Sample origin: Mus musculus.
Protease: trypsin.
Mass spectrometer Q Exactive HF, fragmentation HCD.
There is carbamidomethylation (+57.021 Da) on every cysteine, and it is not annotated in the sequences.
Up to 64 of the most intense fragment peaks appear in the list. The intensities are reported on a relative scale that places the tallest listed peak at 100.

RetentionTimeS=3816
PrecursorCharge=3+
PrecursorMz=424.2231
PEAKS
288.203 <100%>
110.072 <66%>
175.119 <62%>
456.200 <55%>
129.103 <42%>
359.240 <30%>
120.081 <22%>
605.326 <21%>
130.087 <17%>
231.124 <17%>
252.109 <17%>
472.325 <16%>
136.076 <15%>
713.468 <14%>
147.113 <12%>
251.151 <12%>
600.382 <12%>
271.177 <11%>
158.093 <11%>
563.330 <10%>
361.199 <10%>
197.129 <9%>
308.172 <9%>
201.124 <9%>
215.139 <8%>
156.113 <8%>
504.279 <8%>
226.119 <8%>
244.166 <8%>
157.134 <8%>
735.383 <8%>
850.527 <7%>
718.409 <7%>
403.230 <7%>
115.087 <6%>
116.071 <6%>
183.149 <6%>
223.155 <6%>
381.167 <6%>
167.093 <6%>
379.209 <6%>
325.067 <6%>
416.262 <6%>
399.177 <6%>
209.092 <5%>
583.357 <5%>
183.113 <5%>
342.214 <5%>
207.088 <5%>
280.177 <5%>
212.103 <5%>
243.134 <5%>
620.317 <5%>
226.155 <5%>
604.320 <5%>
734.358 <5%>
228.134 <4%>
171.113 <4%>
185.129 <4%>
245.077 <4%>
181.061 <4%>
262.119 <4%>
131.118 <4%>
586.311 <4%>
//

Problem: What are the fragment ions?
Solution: 175.12 is y1, 288.20 is y2, 403.23 is y3, 504.28 is y4, 605.33 is y5, 718.41 is y6, 252.11 is b2, 399.18 is b3, 456.20 is b4, 158.09 is y1-NH3, 271.18 is y2-NH3, 381.17 is b3-H2O, 197.13 is int IT-H2O, 215.14 is int IT, 262.12 is int NF, 110.07 is immonium H, 120.08 is immonium F

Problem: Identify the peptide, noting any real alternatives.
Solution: HNFGPITTDIR
Confidence: confident

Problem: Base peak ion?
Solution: The ion at m/z 288.203 is y2, corresponding to the last 2 residues (IR), charge 1+.

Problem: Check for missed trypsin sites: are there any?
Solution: Count: 0.

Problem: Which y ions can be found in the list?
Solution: y1, y2, y3, y4, y5 and y6.

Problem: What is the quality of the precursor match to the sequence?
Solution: The m/z should be 424.2228 in theory, so the error is +0.7 ppm.